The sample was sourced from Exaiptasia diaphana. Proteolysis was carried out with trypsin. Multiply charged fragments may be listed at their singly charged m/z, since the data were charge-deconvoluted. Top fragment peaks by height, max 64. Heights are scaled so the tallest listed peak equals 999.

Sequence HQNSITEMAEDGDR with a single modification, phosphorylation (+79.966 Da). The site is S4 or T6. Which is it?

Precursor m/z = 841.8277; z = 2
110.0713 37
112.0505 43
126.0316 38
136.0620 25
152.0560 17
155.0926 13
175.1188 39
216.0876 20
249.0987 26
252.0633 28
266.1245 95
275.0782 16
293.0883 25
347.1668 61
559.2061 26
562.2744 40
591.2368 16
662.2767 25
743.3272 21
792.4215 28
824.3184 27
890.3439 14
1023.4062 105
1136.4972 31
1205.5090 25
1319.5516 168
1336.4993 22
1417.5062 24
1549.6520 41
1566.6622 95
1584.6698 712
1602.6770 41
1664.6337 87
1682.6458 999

The modification is located at S4, i.e. HQNS(ph)ITEMAEDGDR. On the basis of y_9 at 1023.4062 and y_10 at 1136.4972, the site that fits is S4, not T6.

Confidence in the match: 0.99
Assigned peaks:
prec 1682.6458
y_12-98 1319.5516
y_9 1023.4062
b_2 266.1245
y_3 347.1668
b_5-98 562.2744
y_1 175.1188
Imm-H 110.0713
y_10 1136.4972
b_2-17 249.0987
y_11-98 1205.5090
y_6 662.2767
y_12 1417.5062
b_11 1336.4993
y_5 591.2368
b_7 890.3439